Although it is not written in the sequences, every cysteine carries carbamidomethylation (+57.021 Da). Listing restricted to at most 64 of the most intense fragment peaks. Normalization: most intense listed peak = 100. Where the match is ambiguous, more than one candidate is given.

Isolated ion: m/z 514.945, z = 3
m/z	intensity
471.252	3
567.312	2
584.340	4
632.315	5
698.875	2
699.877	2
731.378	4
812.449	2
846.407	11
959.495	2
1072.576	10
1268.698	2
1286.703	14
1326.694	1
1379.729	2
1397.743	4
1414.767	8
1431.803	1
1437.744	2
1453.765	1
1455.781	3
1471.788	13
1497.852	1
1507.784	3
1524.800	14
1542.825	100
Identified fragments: 1542.825 -> precursor, 1286.703 -> y10, 1471.788 -> y12, 846.407 -> y7, 1072.576 -> y9, 1414.767 -> y11, 632.315 -> y5, 584.340 -> b5, 1397.743 -> y11-NH3, 731.378 -> y6, 471.252 -> b4, 959.495 -> y8, 1268.698 -> y10-H2O, 812.449 -> b7, 567.312 -> b5-NH3, 1453.765 -> y12-H2O
Ranking:
* AGQK[+86.0368]LIDVNHYAK, probability 0.85
Modified residues: hydroxyisobutyrylation on K4
Calculated monoisotopic mass: 1541.8202 Da
Share of listed intensity explained: 85%
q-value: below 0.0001
Protein's organism: Mus musculus
Residues whose order the peaks leave open: N9-K13

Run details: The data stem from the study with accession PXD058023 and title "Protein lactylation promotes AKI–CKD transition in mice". The sample was taken from Mus musculus. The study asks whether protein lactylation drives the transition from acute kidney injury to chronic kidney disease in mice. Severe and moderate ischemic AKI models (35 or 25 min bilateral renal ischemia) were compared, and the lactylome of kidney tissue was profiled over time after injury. The sample: material: kidney. Protease for the digest: trypsin. Spectra were acquired on timsTOF Pro. The software merged each recognised isotope cluster into one peak at charge 1.